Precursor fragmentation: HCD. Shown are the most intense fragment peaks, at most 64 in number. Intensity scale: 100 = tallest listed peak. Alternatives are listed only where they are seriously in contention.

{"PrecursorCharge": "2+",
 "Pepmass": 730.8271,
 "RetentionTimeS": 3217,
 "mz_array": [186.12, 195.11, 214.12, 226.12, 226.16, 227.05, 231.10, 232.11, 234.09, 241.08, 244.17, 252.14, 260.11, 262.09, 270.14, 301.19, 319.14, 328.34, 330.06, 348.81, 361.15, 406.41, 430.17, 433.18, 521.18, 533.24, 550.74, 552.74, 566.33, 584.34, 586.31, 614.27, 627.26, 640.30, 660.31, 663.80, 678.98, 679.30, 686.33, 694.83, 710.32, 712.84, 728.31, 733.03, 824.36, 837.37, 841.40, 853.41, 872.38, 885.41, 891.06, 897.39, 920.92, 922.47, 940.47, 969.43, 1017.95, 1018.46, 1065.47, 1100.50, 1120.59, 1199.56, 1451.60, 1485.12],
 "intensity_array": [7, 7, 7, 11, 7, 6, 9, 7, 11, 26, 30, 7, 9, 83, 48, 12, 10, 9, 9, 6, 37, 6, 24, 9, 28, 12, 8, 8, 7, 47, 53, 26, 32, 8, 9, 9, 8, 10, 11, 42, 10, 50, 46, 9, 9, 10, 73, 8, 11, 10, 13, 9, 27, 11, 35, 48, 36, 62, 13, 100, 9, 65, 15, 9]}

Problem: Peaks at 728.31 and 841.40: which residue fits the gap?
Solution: Observed difference: 113.09. Matching residue: leucine or isoleucine (L/I). Residue mass: 113.08.

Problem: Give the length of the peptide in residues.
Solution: A total of 12 residues.

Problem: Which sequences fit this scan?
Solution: TC(cam)VC(cam)VLTGHNHY
How sure: confident, 99%

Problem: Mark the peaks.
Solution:
234.09 a(2)
262.09 b(2)
319.14 y(2)
361.15 b(3)
433.18 y(3)
521.18 b(4)
627.26 y(5)
728.31 y(6)
824.36 y(7)-NH3
841.40 y(7)
922.47 y(8)-H2O
940.47 y(8)
1100.50 y(9)
1199.56 y(10)

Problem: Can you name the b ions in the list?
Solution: b2, b3 and b4.

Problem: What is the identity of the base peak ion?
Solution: That's y(9) at m/z 1100.50, in other words the last 9 residues (CVLTGHNHY), charge 1+.

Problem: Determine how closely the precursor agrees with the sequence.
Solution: Error in ppm: +4.1 (calculated m/z 730.8241).